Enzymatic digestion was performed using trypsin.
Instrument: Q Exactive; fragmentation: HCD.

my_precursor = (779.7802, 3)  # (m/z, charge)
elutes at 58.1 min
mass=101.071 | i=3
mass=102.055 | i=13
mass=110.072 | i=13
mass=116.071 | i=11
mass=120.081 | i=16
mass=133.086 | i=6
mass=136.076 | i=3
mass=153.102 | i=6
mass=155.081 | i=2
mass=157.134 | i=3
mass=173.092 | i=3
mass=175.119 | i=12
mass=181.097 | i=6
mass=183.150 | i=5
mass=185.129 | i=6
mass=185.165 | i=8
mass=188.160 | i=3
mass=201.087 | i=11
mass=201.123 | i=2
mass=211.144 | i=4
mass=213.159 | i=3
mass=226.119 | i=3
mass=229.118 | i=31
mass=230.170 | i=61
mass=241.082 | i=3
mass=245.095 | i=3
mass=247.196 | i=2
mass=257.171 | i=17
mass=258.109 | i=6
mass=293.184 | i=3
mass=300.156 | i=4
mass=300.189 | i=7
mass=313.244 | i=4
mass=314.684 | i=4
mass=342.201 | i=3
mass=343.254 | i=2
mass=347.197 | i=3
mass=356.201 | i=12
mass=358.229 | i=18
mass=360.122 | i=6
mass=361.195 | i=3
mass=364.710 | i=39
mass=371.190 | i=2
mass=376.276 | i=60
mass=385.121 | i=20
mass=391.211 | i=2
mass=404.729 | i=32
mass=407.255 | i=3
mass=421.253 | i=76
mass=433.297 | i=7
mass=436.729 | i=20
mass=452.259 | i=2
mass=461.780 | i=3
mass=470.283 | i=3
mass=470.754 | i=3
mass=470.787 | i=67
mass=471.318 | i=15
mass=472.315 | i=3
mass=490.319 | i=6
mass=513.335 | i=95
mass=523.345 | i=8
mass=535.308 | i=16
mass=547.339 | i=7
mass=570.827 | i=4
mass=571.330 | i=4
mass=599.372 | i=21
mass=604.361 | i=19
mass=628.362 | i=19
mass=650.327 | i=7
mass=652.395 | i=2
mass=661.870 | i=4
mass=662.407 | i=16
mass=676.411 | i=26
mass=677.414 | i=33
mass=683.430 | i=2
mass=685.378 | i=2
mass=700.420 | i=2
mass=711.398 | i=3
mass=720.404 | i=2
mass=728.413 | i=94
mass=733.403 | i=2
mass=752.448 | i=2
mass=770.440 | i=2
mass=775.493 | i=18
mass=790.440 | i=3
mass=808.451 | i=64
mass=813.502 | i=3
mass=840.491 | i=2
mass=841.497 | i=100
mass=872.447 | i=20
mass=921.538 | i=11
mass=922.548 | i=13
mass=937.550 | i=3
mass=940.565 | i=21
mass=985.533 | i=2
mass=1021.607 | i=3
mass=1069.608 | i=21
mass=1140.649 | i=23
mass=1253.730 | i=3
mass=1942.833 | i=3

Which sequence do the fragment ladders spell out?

The precursor, m/z 779.7802 with charge state 3+, has neutral mass 2336.319 Da.

y series, reading in from the C-terminus, initial value water plus a proton (19.018):
y1 376.276: +357.258 = K(+229.16)
y2 513.335: +137.059 = H
y3 628.362: +115.027 = possibly D
y5 872.447: +244.085 = a mass that would fit D + E, or M(+15.99) + P
y6 985.533: +113.086 = L/I
Gap between the last y ion and the whole peptide (MH+): 1351.79 = a stretch of undetermined residues

The b series is read from the N-terminus and starts from a proton (1.007):
b1 358.229: +357.222 = Q with the terminal +229.16
b2 471.318: +113.089 = L/I
b3 599.372: +128.054 = Q
b4 728.413: +129.041 = E
b5 841.497: +113.084 = L/I
b6 940.565: +99.068 = V
b7 1069.608: +129.043 = E
b8 1140.649: +71.041 = A
b9 1253.730: +113.081 = L/I

Joining the ladders at b 1253.730 and y 985.533: 99.07 = V

These steps get as far as (+229.16)-QLQELVEALVL{244.085}{115.027}HK(+229.16), leaving the gaps open. Leu and Ile weigh the same, so both are written L.

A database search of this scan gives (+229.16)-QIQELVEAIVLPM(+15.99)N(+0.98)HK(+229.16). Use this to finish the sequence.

PM(+15.99) accounts for the 244.085 gap (calc. 244.088).
N(+0.98) accounts for the 115.027 gap (calc. 115.027).
Whole peptide: calculated 2336.318 Da, measured 2336.319.

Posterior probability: 90%
Lower-ranked matches: (+229.16)-QIQELVEAIVLP(+15.99)MN(+0.98)HK(+229.16) (confidence 10%)
Peak identities, taking the likeliest candidate: b5+ at 841.497, y2+ at 513.335, b4+ at 728.413, y5-CH4SO+ at 808.451, tag ion at 230.170, y1+ at 376.276, y5-CH4SO++ at 404.729, VE internal at 229.118, b8+ at 1140.649, b6+ at 940.565, b3+ at 599.372, b7+ at 1069.608, y5++ at 436.729, y5+ at 872.447, y3+ at 628.362, b1+ at 358.229, y2++ at 257.171, b2+ at 471.318, immonium E at 102.055, immonium H at 110.072, b6-H2O+ at 922.548, EA internal at 201.087, y6-CH4SO+ at 921.538, LV-CO internal at 185.165, AI internal at 185.129, QE internal at 258.109, PM(+15.99)N(+0.98) internal at 360.122, LP-CO internal at 183.150, VEA internal at 300.156, y3++ at 314.684, LP internal at 211.144, b9+ at 1253.730, immonium Q at 101.071, y4-CH4SO+ at 711.398, AI-CO internal at 157.134, LV internal at 213.159, EA-CO internal at 173.092, PM(+15.99) internal at 245.095, a5+ at 813.502, ELV internal at 342.201, y6+ at 985.533, a4+ at 700.420, VE-CO internal at 201.123, IQE internal at 371.190